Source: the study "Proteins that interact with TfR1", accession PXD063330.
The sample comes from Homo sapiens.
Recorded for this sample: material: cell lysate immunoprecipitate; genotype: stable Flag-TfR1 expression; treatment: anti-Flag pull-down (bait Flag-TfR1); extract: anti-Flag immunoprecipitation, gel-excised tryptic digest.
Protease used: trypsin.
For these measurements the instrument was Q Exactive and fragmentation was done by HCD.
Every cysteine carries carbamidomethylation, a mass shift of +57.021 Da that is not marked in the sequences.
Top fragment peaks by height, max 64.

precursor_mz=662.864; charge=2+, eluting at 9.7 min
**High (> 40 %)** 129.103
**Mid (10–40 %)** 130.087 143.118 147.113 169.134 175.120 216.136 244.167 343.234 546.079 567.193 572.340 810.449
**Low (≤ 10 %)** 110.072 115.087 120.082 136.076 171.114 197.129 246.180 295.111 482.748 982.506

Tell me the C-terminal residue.
K, that is, lysine.

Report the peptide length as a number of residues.
The peptide is 13 residues long.

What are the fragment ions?
147.113 is y1 | 246.180 is y2 | 343.234 is y3 | 572.340 is y6 | 810.449 is y8 | 171.114 is b2 | 982.506 is b10 | 129.103 is y1-H2O | 130.087 is y1-NH3 | 482.748 is b10-H2O 2+ | 143.118 is a2 | 169.134 is int PV-CO | 197.129 is int PV | 216.136 is int SK | 110.072 is immonium H

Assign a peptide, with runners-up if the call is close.
GLSKETHASAPVK
How sure: high, 99%